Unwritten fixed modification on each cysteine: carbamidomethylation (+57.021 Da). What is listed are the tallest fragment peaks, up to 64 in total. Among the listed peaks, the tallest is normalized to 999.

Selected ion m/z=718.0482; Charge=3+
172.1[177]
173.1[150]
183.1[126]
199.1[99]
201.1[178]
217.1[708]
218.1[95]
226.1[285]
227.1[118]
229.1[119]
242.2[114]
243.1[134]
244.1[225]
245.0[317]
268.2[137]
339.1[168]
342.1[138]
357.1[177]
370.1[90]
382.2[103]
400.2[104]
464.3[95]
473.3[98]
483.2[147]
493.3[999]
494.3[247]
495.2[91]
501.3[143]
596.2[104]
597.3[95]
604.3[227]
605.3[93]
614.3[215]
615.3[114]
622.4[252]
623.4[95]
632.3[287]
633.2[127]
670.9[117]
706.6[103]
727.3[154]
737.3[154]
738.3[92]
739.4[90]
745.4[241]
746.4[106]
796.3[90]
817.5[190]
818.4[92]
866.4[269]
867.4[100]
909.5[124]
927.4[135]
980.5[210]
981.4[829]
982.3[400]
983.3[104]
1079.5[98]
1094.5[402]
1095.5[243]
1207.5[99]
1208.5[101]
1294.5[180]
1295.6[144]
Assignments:
ion	m/z
a2	217.1
b2	245.0
y2	268.2
b10-H2O^2	464.3
b10^2	473.3
y4	493.3
y4+i	494.3
b7-H2O	614.3
b7-H2O+i	615.3
y5	622.4
y5+i	623.4
b7	632.3
b7+i	633.2
b8-H2O	727.3
y6	737.3
y6+i	738.3
b8	745.4
b8+i	746.4
y7	866.4
y7+i	867.4
b10-H2O	927.4
y8	981.4
y8+i	982.3
y9	1094.5
y9+i	1095.5
y10	1207.5
y11	1294.5
y11+i	1295.6
Leading candidate: MITSAAGIISLLDEDEPQLK[Label:13C(6)15N(2)] [0.99]
Mods: a heavy SILAC label on K20; Monoisotopic mass: 2151.1224 Da; From protein: 26S proteasome non-ATPase regulatory subunit 1 (PSMD1, Q99460); Location: 1-20; Organism: Homo sapiens; Measured neutral mass: 2151.123 Da

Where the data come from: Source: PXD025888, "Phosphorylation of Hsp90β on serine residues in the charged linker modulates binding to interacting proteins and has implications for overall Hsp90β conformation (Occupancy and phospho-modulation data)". The sample analysed here came from Homo sapiens. Measurements were performed with Orbitrap Fusion as the instrument. The fragment scans are low resolution (about ±0.5 m/z).